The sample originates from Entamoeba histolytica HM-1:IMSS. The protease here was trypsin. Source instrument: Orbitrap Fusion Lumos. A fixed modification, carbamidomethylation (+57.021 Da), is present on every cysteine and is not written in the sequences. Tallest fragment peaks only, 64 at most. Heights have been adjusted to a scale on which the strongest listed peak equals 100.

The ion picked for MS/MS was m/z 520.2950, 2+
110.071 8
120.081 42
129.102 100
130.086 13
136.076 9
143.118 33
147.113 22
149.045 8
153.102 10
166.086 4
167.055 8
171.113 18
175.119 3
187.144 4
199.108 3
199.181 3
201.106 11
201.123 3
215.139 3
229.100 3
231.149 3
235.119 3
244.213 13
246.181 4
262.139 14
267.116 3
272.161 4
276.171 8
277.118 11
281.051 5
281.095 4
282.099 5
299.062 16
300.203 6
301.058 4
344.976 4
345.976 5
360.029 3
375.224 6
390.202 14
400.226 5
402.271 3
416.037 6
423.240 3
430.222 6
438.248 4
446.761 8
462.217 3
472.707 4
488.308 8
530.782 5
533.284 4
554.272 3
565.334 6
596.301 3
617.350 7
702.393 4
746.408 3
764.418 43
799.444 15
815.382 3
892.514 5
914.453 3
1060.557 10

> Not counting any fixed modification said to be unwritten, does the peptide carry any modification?
No modifications to list.

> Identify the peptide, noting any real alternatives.
FKFELIDK - 0.99

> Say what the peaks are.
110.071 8 ?
120.081 42 immonium F
129.102 100 y1-H2O
130.086 13 y1-NH3
136.076 9 ?
143.118 33 ?
147.113 22 y1
149.045 8 ?
153.102 10 ?
166.086 4 ?
167.055 8 ?
171.113 18 ?
175.119 3 ?
187.144 4 ?
199.108 3 ?
199.181 3 ?
201.106 11 ?
201.123 3 ?
215.139 3 ?
229.100 3 ?
231.149 3 ?
235.119 3 ?
244.213 13 ?
246.181 4 ?
262.139 14 y2
267.116 3 ?
272.161 4 ?
276.171 8 b2
277.118 11 ?
281.051 5 ?
281.095 4 ?
282.099 5 ?
299.062 16 ?
300.203 6 ?
301.058 4 ?
344.976 4 ?
345.976 5 ?
360.029 3 ?
375.224 6 y3
390.202 14 FEL internal
400.226 5 ?
402.271 3 ?
416.037 6 ?
423.240 3 b3
430.222 6 ?
438.248 4 y7-NH3++
446.761 8 y7++
462.217 3 ?
472.707 4 ?
488.308 8 y4
530.782 5 ?
533.284 4 ?
554.272 3 ?
565.334 6 ?
596.301 3 ?
617.350 7 y5
702.393 4 ?
746.408 3 y6-H2O
764.418 43 y6
799.444 15 ?
815.382 3 ?
892.514 5 y7
914.453 3 ?
1060.557 10 ?

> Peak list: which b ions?
b2 and b3.